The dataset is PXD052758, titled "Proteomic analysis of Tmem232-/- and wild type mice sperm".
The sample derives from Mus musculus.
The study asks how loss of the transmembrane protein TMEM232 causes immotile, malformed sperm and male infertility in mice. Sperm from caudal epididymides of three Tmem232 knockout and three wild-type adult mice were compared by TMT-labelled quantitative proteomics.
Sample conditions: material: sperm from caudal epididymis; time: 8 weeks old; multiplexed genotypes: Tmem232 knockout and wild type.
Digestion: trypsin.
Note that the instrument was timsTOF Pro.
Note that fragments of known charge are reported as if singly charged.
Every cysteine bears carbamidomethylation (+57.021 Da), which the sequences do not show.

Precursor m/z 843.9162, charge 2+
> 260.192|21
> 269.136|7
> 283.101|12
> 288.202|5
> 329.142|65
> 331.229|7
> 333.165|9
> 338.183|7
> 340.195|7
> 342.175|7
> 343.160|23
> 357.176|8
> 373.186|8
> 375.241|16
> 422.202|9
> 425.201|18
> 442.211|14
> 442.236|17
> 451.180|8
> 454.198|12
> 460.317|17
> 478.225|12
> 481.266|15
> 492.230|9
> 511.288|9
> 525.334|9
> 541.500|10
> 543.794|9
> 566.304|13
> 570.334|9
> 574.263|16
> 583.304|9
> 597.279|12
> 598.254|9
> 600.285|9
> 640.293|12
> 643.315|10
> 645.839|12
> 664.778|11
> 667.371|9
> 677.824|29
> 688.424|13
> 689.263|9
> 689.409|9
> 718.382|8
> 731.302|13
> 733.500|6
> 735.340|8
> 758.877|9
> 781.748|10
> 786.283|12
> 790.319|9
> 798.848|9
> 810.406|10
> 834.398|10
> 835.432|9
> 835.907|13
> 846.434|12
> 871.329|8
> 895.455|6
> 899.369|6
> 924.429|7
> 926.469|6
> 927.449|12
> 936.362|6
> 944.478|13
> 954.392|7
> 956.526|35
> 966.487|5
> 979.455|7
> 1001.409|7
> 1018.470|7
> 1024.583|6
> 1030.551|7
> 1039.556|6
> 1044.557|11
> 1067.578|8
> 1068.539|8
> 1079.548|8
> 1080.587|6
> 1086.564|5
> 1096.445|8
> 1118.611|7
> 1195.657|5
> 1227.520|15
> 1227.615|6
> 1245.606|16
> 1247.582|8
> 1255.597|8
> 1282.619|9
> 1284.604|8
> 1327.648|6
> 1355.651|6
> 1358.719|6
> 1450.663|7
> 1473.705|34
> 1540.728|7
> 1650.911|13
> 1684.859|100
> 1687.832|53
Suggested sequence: VNDLCEMHIDTVLK
Reliability: 0.99
Precursor mass error: +3.7 ppm | Protein's organism: Mus musculus | Measured neutral mass: 1685.818 Da
Identified fragments: 260.19: y2 | 460.32: y4 | 688.42: y6 | 956.53: y8 | 1245.61: y10 | 1473.71: y12 | 329.14: b3 | 442.24: b4 | 731.30: b6 | 1227.52: b10 | 664.78: b11^2 | 1540.73: b13 | 1068.54: y9-NH3 | 425.20: b4-NH3 | 343.16: internal NDL